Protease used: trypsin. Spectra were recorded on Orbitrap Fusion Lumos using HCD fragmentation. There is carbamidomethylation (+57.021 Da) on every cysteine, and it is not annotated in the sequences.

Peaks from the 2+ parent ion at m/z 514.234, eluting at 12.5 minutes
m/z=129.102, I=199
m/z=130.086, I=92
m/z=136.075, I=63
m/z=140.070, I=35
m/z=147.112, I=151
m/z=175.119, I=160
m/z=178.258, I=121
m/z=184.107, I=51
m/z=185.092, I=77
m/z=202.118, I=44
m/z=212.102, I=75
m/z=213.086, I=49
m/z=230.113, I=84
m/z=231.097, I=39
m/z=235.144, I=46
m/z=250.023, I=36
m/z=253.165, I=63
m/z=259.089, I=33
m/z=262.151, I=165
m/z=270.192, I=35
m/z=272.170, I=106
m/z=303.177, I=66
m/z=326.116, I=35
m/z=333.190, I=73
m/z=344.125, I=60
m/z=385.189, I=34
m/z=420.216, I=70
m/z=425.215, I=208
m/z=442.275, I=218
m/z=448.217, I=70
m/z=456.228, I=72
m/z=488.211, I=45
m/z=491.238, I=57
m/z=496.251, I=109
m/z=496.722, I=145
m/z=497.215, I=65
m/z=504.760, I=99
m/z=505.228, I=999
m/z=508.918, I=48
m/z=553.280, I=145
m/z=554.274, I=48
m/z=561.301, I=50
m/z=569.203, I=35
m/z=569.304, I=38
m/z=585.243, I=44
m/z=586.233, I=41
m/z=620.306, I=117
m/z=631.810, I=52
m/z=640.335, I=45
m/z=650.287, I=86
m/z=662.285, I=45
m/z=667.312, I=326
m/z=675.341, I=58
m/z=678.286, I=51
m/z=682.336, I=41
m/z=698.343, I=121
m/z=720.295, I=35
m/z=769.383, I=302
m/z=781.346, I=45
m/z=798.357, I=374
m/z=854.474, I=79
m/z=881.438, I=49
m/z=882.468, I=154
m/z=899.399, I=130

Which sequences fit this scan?
QTMNQYSR (0.99)

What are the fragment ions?
y1	175.119
y2	262.151
y3	425.215
y4	553.280
y5	667.312
y6	798.357
y7	899.399
b2	230.113
y5-NH3	650.287
b2-H2O	212.102
b2-NH3	213.086
b3-NH3	344.125
b5-H2O	585.243
b5-NH3	586.233
a2	202.118
precursor-H2O++	505.228
Imm-Y	136.075
Probably mixed in: HRVIGSGCNLDSAR, 3+, precursor 514.59. Ions: y3 333.190, y4 448.217, y5 561.301, y6 675.341